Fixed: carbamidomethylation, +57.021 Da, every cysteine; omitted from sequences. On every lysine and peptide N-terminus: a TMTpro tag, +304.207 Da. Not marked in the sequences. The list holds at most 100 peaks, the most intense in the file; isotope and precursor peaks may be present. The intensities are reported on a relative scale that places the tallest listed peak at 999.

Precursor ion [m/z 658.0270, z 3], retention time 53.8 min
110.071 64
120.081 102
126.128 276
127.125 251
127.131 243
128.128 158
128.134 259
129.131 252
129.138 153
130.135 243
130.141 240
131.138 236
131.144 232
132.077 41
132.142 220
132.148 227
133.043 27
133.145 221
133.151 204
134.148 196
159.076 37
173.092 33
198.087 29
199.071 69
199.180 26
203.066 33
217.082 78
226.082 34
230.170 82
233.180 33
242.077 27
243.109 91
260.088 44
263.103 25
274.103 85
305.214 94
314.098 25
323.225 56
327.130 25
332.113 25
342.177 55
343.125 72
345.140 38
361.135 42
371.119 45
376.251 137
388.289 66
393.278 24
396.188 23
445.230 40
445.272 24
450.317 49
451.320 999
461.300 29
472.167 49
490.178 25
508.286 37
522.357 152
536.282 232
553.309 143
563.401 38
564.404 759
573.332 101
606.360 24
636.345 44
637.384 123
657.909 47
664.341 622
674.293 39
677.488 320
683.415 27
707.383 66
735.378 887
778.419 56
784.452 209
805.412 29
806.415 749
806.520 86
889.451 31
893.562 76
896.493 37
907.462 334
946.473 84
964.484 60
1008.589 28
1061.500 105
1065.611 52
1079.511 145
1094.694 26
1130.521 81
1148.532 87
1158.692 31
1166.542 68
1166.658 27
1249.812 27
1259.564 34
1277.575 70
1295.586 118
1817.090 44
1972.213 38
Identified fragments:
  451.32 y1
  735.38 b4
  564.40 y2
  806.42 b5
  664.34 b3
  907.46 b6
  677.49 y3
  126.13 reporter ion
  128.13 reporter ion
  129.13 reporter ion
  127.13 reporter ion
  130.14 reporter ion
  127.13 reporter ion
  130.14 reporter ion
  131.14 reporter ion
  536.28 b2
  131.14 reporter ion
  132.15 reporter ion
  133.15 reporter ion
  132.14 reporter ion
  133.15 reporter ion
  134.15 reporter ion
  128.13 reporter ion
  129.14 reporter ion
  1079.51 b8
  376.25 b1
  1295.59 b10
  1061.50 b8-H2O
  305.21 intact tag
  1148.53 b9-H2O
  274.10 int TGD
  946.47 b7-H2O
  217.08 int SE
  893.56 y5
  1277.58 b10-H2O
  199.07 int SE-H2O
  1166.54 b9
  707.38 a4
  964.48 b7
  778.42 a5
  1065.61 y7
  260.09 int GDS
  636.35 a3
  361.14 int TGDS
  345.14 int ATGD
  159.08 int TG
  508.29 a2
  173.09 int AT
  203.07 int DS
  889.45 b6-H2O
  1008.59 y6
  133.04 imm C(cam)
  242.08 int GDS-H2O
  1166.66 y8
Possible identities: {"ACQAATGDSELLK": "99%"}
Modified residues: only the fixed ones; Molecular formula: C71[13C]14H144N18[15N]4O28S; Mass error: -0.0 ppm; Intensity explained: 81%; Bond coverage: 12 of 12; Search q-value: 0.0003; Source protein: Talin 2 (Tln2, D3ZA84)

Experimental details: The material is from Rattus norvegicus. Recorded for this sample: material: hippocampus; time: young adult (8 weeks old at start); tmt mix: ethanol gavage and water gavage rats; fraction: 20. Proteins were proteolysed with trypsin. MS instrument: Q Exactive HF.